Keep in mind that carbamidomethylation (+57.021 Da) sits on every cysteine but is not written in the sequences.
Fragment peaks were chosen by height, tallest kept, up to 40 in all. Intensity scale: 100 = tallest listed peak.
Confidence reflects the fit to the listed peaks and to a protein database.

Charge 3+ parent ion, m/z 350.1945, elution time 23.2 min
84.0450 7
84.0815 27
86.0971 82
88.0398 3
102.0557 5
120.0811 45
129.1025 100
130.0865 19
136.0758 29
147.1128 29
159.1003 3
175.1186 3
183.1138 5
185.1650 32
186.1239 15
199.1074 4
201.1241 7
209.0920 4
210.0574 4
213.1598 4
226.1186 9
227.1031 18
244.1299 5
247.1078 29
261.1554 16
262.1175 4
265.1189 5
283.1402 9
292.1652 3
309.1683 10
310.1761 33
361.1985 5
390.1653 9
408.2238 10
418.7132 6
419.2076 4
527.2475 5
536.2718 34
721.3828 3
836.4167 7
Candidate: VIDGKPEYK (confident)
Modifications: none; Chemical formula: C48H77N11O15; Calculated monoisotopic mass: 1047.5601 Da; Backbone bonds with an ion: 5 of 8; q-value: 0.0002; Protein match: Mitochondrial 2-oxoglutarate/malate carrier protein (misc-1, P90992); Residues: 238-246
Identified fragments:
129.1025,y1-18
86.0971,L/I immonium
536.2718,y4
310.1761,y2
185.1650,a2
136.0758,Y immonium
147.1128,y1
84.0815,K-17 immonium
130.0865,y1-17
227.1031,int PE
186.1239,int GK
390.1653,int PEY
836.4167,y7
84.0450,E-18 immonium
418.7132,y7^2+
102.0557,E immonium
361.1985,y6^2+
209.0920,int PE-18
199.1074,int PE-28
213.1598,b2
721.3828,y6
292.1652,y2-18
88.0398,D immonium

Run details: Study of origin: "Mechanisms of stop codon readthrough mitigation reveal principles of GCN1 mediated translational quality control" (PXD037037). Organisms in this study: Caenorhabditis elegans and Homo sapiens. Peptides were produced with trypsin as the protease. The measurements used Q Exactive HF as the mass spectrometer and HCD for fragmentation.